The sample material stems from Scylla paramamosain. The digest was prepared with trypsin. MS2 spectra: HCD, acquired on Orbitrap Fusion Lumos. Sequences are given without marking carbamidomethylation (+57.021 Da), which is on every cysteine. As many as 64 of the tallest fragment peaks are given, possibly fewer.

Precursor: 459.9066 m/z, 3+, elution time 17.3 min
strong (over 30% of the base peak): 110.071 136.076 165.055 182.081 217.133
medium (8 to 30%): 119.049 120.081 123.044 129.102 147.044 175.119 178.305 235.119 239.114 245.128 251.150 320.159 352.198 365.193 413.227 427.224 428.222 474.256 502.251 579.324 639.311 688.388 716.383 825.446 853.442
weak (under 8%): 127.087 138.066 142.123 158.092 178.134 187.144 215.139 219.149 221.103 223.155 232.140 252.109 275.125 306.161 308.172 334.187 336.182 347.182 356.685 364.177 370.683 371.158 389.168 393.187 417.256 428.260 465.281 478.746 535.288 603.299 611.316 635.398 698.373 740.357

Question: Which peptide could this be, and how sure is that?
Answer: LTHLNHHPFVY, probability 99%

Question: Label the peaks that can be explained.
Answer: [(182.081, "y1"), (428.222, "y3"), (215.139, "b2"), (352.198, "b3"), (465.281, "b4"), (579.324, "b5"), (716.383, "b6"), (853.442, "b7"), (427.224, "b7++"), (334.187, "b3-H2O"), (698.373, "b6-H2O"), (187.144, "a2"), (688.388, "a6"), (825.446, "a7"), (217.133, "internal-PF-CO"), (221.103, "internal-TH-H2O"), (223.155, "internal-HL-CO"), (235.119, "internal-HP"), (239.114, "internal-TH"), (245.128, "internal-PF"), (251.150, "internal-HL"), (252.109, "internal-NH"), (275.125, "internal-HH"), (365.193, "internal-HLN"), (389.168, "internal-NHH"), (502.251, "internal-HLNH"), (110.071, "Imm-H"), (120.081, "Imm-F"), (136.076, "Imm-Y")]

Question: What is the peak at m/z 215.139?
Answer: The m/z 215.139 peak is b2, meaning the first 2 residues (LT), charge 1+.

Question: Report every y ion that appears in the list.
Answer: y1 and y3.

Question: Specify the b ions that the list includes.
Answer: b2, b3, b4, b5, b6 and b7.

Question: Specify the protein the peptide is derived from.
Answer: Tyrosinase copper-binding domain-containing protein (O3P69_020255, A0AAW0TNJ4), residues 513 to 523.